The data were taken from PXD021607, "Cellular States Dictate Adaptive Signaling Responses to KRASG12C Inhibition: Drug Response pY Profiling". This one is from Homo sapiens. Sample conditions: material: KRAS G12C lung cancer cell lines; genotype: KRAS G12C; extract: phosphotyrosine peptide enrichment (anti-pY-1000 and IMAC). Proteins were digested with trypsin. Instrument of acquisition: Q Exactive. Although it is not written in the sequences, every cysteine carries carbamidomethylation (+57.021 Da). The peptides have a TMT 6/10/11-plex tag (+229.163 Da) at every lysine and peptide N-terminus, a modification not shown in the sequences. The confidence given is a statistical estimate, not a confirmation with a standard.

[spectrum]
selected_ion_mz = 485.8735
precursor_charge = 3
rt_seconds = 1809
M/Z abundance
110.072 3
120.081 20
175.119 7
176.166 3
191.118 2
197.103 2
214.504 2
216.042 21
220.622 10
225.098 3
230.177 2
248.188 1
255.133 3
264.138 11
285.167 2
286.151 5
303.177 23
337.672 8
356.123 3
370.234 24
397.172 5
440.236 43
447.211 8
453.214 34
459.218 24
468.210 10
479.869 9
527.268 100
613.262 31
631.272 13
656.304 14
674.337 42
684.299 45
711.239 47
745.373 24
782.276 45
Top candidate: S(ph)AY(ph)AFSHQR (confident, 99%)
Precursor mass error: +2.7 ppm | Intensity explained: 85% | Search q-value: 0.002 | Source protein: Phospholipid-transporting ATPase IC (ATP8B1, O43520) | Organism: Homo sapiens
Assigned peaks:
y1	175.119
y2	303.177
y3	440.236
y3^2	220.622
y4	527.268
y4^2	264.138
y5	674.337
y5^2	337.672
y6	745.373
b1	397.172
b2	468.210
b3	711.239
b4	782.276
y2-H2O	285.167
y2-NH3	286.151
y4-H2O^2	255.133
b3-H3PO4	613.262
b4-H3PO4	684.299
prec-H3PO4^3	453.214
prec-H2O^3	479.869
int. SH-CO	197.103
int. SH	225.098
imm. H	110.072
imm. F	120.081
imm. Y(ph)	216.042